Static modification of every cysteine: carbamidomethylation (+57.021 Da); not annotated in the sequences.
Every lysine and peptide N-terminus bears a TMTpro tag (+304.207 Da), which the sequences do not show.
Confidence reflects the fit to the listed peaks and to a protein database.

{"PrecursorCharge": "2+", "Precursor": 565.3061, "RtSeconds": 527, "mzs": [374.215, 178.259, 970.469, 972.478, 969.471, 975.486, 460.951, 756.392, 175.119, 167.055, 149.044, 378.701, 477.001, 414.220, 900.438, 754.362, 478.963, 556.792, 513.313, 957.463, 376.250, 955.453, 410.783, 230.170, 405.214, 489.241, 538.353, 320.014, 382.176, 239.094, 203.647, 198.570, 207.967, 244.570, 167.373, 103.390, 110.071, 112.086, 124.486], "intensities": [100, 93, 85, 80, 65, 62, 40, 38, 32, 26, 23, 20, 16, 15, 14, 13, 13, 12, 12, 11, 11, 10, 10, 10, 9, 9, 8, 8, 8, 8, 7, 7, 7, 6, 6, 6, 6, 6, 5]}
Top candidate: AHQDAQR
Est. probability: 99%
Not ruled out: nothing close
Modifications: only the fixed ones
Formula: C40[13C]7H77N15[15N]2O15
Calculated mass: 1128.5961 Da
Precursor error: +1.4 ppm
Matched intensity: 31%
Backbone bonds with an ion: 6 of 6
Organism: Mus musculus
Precursor neutral mass: 1128.598 Da
Residues the ladder does not order: none
Assigned peaks: y1 at 175.12; y3 at 374.22; y4 at 489.24; y6 at 754.36; b1 at 376.25; b2 at 513.31; b4 at 756.39; b4^2 at 378.70; b5^2 at 414.22; b5-H2O^2 at 405.21; precursor-NH3^2 at 556.79; immonium H at 110.07; immonium R-NH3 at 112.09

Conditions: The sample was obtained from Mus musculus. Proteolytic enzyme: trypsin. The spectra come from Orbitrap Fusion Lumos, and fragmentation was by HCD.